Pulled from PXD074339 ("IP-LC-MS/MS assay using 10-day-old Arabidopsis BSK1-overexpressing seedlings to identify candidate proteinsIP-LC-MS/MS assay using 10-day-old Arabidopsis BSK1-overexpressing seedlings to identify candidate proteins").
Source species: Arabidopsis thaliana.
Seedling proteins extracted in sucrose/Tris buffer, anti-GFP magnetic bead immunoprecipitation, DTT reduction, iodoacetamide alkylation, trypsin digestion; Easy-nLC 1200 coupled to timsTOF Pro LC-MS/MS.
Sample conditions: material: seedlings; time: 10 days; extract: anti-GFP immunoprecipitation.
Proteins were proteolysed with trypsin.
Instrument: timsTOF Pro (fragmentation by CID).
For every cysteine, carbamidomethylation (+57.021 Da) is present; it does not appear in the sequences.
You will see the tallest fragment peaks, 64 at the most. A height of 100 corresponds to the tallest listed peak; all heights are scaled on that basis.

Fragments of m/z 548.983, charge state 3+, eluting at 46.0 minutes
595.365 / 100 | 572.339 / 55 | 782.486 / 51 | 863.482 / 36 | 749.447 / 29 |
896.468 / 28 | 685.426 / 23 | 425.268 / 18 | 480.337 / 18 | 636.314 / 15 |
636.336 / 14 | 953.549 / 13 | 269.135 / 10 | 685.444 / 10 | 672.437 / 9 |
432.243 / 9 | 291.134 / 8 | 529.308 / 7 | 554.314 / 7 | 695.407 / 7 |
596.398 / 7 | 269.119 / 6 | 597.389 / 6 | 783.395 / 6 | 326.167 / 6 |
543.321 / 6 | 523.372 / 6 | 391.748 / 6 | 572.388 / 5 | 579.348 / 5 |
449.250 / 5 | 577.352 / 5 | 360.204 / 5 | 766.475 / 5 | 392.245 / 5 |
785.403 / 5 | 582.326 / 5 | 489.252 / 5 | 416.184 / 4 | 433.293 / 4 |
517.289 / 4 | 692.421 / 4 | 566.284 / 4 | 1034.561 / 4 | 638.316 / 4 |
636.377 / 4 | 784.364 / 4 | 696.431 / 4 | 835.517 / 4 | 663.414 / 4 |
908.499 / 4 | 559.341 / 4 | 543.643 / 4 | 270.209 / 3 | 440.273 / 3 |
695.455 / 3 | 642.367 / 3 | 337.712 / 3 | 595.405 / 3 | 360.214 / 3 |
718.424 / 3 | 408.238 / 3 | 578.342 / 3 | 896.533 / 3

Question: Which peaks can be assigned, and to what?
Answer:
595.37,b5
572.34,y4
782.49,y6
863.48,b8
749.45,b7
685.43,y5
425.27,y3
480.34,b4
953.55,y8
432.24,b8 2+
543.32,p-NH3 3+
577.35,b5-H2O
517.29,y9-NH3 2+
692.42,b6
337.71,b6-H2O 2+
408.24,y3-NH3
578.34,b5-NH3
896.53,y7

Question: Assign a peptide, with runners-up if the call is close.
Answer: RLPLDPGNPLFLHR
Confidence: secure

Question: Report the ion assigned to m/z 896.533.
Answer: Peak at m/z 896.533, assigned y7: the last 7 residues (NPLFLHR), charge 1+.

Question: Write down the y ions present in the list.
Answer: y3, y4, y5, y6, y7 and y8.

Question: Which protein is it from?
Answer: SH3 domain-containing protein (TASH3, F4IL68), residues 297 to 310; the same sequence is also encoded elsewhere (other genes: 5).

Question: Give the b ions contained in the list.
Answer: b4, b5, b6, b7 and b8.